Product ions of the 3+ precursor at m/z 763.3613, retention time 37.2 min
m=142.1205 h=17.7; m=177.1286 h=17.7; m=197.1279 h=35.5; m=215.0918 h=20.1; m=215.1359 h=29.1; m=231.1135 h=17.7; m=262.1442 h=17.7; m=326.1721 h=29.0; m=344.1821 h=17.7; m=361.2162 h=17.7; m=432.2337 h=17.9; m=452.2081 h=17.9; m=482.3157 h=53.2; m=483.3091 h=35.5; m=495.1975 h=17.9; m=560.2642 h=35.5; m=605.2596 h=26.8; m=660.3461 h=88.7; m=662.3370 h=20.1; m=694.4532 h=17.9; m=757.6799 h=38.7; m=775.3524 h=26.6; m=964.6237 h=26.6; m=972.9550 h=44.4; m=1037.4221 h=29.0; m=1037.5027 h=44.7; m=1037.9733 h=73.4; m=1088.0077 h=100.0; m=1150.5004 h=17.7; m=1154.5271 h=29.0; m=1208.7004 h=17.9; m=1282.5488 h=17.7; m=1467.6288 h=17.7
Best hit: ITESEFLWQHNQDPMAVDK
ID confidence: very strong, 99%
Next best: none
Modifications: none
Formula: C101H150N26O33S
Calculated monoisotopic mass: 2287.0579 Da
Precursor error: +1.8 ppm
Bond coverage: 9 of 18
Organism: Escherichia coli
Order not fixed by the main ion series: S4-E5, F6-Q9, H10-N11, P14-V17, D18-K19
Marked peaks:
262.1442	y(2) +DK
660.3461	y(6)
775.3524	y(7) +D
452.2081	y(8) 2+ +Q
1154.5271	y(10) +HN
972.9550	y(16) 2+
1088.0077	y(18) 2+ +TE
215.1359	b(2) +IT
344.1821	b(3) +E
560.2642	b(5) +SE
197.1279	b(2)-H2O
326.1721	b(3)-H2O
757.6799	precursor-NH3 3+
495.1975	internal-HNQD

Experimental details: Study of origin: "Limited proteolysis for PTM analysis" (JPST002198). A mycobacterial DNA-binding protein with a long lysine-rich intrinsically disordered region was analysed for post-translational modifications by limited trypsin proteolysis. The native mycobacterial protein was compared with a recombinant version expressed in E. coli, which lacked the lysine methylation. Enzyme: trypsin. Acquired on TripleTOF 5600.